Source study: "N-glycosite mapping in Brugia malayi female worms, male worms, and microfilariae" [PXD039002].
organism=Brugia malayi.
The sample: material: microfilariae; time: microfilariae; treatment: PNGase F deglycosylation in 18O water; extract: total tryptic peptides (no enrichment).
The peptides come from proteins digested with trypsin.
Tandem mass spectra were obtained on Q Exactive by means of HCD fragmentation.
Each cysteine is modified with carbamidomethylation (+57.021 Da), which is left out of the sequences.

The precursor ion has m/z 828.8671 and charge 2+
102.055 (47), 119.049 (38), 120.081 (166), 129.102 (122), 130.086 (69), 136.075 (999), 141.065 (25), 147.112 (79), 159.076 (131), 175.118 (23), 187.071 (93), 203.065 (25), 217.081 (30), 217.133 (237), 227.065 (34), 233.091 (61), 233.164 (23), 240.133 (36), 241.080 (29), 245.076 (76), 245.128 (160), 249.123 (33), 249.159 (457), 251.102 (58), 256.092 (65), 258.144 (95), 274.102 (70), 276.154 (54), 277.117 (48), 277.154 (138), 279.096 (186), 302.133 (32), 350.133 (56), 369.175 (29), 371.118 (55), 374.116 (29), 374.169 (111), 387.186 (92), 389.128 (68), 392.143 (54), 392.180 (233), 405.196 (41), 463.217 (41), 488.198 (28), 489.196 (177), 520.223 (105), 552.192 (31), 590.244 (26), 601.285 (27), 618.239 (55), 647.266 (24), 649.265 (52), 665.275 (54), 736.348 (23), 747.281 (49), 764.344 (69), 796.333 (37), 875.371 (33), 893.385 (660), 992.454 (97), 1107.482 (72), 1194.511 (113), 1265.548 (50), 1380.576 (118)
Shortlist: {"IYDASDVPFEDEEK": "confident, 99%"}
Mass error: -0.4 ppm; Explained intensity: 94%; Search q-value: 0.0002; Neutral mass: 1655.720 Da; Residues the ladder does not order: I1-Y2
Annotation: y_1 147.112; y_2 276.154; y_3 405.196; y_4 520.223; y_5 649.265; y_6 796.333; y_7 893.385; y_8 992.454; y_9 1107.482; y_10 1194.511; y_11 1265.548; y_12 1380.576; b_2 277.154; b_3 392.180; b_4 463.217; b_6 665.275; b_7 764.344; y_1-18 129.102; y_1-17 130.086; y_2-18 258.144; y_3-18 387.186; y_7-18 875.371; b_3-18 374.169; b_6-18 647.266; a_2 249.159; a_7 736.348; internal-AS-18 141.065; internal-AS 159.076; internal-DA 187.071; internal-SD 203.065; internal-ED-28 217.081; internal-PF-28 217.133; internal-ED-18 227.065; internal-ED 245.076; internal-PF 245.128; internal-FE-28 249.123; internal-YD-28 251.102; internal-DAS-18 256.092; internal-DAS 274.102; internal-FE 277.117; internal-YD 279.096; internal-SDV 302.133; internal-YDA 350.133; internal-EDE 374.116; internal-DASD 389.128; internal-FED 392.143; internal-PFED 489.196; internal-PFEDE 618.239; internal-PFEDEE 747.281; immonium E 102.055; immonium F 120.081; immonium Y 136.075